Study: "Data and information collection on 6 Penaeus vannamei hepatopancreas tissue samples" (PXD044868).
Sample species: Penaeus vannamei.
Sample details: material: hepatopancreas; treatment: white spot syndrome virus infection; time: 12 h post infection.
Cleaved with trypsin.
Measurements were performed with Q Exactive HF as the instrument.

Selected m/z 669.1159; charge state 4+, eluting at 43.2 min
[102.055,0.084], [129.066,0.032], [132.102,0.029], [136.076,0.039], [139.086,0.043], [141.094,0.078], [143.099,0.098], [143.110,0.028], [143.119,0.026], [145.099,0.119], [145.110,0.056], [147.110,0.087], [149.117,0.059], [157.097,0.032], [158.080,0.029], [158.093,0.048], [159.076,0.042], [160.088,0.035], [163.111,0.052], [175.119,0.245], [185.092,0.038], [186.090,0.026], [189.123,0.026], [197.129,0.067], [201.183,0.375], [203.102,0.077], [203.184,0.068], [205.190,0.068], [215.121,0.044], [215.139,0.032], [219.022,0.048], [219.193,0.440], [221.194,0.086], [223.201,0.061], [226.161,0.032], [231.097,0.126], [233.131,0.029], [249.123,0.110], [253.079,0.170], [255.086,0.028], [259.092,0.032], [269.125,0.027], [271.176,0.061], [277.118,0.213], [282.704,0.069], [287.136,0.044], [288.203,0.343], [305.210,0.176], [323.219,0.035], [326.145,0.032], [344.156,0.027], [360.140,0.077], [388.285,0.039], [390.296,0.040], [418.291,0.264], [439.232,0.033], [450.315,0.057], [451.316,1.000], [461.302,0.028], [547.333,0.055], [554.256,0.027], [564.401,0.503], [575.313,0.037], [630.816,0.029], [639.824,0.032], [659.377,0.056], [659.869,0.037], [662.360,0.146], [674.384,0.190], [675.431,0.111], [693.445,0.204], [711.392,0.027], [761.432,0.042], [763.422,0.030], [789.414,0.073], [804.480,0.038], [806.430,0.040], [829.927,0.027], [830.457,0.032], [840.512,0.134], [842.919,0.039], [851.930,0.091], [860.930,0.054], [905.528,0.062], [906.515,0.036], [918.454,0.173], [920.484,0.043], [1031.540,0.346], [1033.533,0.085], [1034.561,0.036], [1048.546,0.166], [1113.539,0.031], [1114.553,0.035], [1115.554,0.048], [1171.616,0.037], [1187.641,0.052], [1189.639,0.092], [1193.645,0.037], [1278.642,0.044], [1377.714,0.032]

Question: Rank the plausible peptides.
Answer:
1. TEELK[+304.2054]EEDVGTGAGLFEIK[+304.2054] - 99%

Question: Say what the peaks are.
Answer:
- 102.055: imm. E
- 203.102: a2
- 226.161: y1^2+
- 231.097: b2
- 282.704: y2^2+
- 287.136: int GTGA
- 305.210: cleaved tag
- 360.140: b3
- 451.316: y1
- 564.401: y2
- 630.816: b8-H2O^2+
- 639.824: b8^2+
- 675.431: y3-H2O
- 693.445: y3
- 804.480: int EELK[+304.2054]
- 840.512: y4
- 851.930: b14-H2O^2+
- 860.930: b14^2+
- 905.528: b5
- 1034.561: b6
- 1278.642: b8
- 1377.714: b9

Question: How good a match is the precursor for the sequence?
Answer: With a calculated m/z of 669.1165, the error comes to -0.9 ppm.